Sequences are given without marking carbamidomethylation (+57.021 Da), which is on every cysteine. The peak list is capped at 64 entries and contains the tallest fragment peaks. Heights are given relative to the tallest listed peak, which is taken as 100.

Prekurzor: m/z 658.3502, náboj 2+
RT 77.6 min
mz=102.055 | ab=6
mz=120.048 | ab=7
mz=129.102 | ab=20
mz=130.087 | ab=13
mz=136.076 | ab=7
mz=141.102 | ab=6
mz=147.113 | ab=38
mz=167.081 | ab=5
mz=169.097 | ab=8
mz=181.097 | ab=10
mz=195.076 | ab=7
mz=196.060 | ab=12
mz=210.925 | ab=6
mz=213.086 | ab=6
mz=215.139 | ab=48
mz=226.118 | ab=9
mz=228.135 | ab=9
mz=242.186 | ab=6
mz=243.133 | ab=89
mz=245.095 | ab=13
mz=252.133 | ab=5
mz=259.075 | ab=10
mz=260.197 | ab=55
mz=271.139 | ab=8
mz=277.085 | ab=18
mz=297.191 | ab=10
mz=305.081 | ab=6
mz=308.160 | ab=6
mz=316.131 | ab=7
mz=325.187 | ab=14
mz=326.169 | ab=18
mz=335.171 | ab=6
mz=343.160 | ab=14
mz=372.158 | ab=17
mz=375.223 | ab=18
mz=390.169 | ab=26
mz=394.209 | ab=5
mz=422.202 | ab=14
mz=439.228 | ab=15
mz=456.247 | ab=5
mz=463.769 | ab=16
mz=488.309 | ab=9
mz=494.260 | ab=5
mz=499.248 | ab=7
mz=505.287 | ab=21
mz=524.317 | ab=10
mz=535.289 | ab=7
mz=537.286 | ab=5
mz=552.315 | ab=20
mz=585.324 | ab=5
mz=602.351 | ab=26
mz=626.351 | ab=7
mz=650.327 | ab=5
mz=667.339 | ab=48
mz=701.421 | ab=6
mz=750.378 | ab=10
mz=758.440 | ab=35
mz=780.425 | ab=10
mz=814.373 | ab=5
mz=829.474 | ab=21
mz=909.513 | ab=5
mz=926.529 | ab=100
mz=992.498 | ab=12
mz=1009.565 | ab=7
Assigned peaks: 147.11: y1+ +K | 260.20: y2+ +I | 375.22: y3+ +D | 488.31: y4+ +I | 602.35: y5+ +N | 701.42: y6+ +V | 758.44: y7+ +G | 829.47: y8+ +A | 926.53: y9+ +P | 463.77: y9++ | 537.29: y10++ +M[Oxidation] | 243.13: b2+ +LE | 390.17: b3+ +M[Oxidation] | 129.10: y1-H2O+ | 130.09: y1-NH3+ | 242.19: y2-H2O+ | 585.32: y5-NH3+ | 1009.57: y10-CH4SO+ | 505.29: y10-CH4SO++ | 326.17: b3-CH4SO+ | 372.16: b3-H2O+ | 494.26: b5-CH4SO+ | 992.50: b10-CH4SO+ | 215.14: a2+ | 626.35: precursor-CH4SO++ | 141.10: internal-PA-CO | 169.10: internal-PA | 226.12: internal-PAG | 228.14: internal-NI | 245.10: internal-M[Oxidation]P | 259.08: internal-EM[Oxidation]-H2O | 271.14: internal-GVN | 277.09: internal-EM[Oxidation] | 316.13: internal-M[Oxidation]PA | 325.19: internal-PAGV | 343.16: internal-NID | 439.23: internal-PAGVN | 456.25: internal-NIDI | 552.32: internal-PAGVNI | 102.06: imm. E
Hits:
#1 LEM[Oxidation]PAGVNIDIK (0.99)
Calculated mass: 1314.6853 Da
Bond coverage: 10 of 11
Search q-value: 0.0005
Measured neutral mass: 1314.686 Da
Stretches of unproven order: L1-E2

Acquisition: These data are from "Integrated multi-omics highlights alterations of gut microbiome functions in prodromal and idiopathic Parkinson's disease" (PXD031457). Sample conditions: organism: human gut metagenome; material: feces; clinical group: idiopathic REM sleep behaviour disorder. The peptides come from proteins digested with trypsin. What were the spectra measured on? Q Exactive HF.